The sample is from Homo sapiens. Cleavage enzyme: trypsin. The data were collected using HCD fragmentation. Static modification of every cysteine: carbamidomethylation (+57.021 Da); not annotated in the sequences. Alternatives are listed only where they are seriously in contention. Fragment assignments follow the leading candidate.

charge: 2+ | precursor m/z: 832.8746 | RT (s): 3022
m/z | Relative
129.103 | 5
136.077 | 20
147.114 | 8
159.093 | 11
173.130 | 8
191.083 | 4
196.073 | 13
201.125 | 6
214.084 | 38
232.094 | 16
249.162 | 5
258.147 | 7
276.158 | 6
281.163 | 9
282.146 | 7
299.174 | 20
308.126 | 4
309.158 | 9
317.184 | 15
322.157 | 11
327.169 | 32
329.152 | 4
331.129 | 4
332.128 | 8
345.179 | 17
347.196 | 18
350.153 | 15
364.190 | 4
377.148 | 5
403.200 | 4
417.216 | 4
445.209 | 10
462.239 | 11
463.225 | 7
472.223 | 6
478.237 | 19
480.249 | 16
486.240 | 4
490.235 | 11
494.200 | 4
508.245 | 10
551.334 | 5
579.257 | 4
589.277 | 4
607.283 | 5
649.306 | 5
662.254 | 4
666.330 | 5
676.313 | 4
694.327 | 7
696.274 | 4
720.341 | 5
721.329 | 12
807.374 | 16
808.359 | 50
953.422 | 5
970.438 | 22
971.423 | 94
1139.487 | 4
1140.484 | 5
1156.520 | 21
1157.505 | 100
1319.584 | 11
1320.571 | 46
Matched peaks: 147.114 [y1] | 276.158 [y2] | 347.196 [y3] | 478.237 [y4] | 607.283 [y5] | 721.329 [y6] | 808.359 [y7] | 971.423 [y8] | 1157.505 [y9] | 579.257 [y9++] | 1320.571 [y10] | 232.094 [b3] | 345.179 [b4] | 508.245 [b5] | 694.327 [b6] | 129.103 [y1-H2O] | 258.147 [y2-H2O] | 589.277 [y5-H2O] | 953.422 [y8-H2O] | 1139.487 [y9-H2O] | 1140.484 [y9-NH3] | 214.084 [b3-H2O] | 327.169 [b4-H2O] | 490.235 [b5-H2O] | 676.313 [b6-H2O] | 317.184 [a4] | 480.249 [a5] | 666.330 [a6] | 173.130 [int. SL-CO] | 201.125 [int. SL] | 322.157 [int. YW-CO] | 331.129 [int. SNQ[Deamidated]] | 332.128 [int. Q[Deamidated]MA] | 350.153 [int. YW] | 364.190 [int. SLY] | 136.077 [immonium Y] | 159.093 [immonium W]
First choice: GSSLYWYSNQ[Deamidated]MAEK (highly likely, 90%) or GSSLYWYSN[Deamidated]QMAEK (less likely, 10%)
Positional isomers that this scan does not fully resolve.
Modified residues: deamidation on Q10
Chemical formula: C74H105N17O25S
Calculated monoisotopic mass: 1663.7188 Da
Precursor error: +9.5 ppm
Bond coverage: 11 of 13
Observed mass: 1663.735 Da
Order not shown by the fragments: G1-S3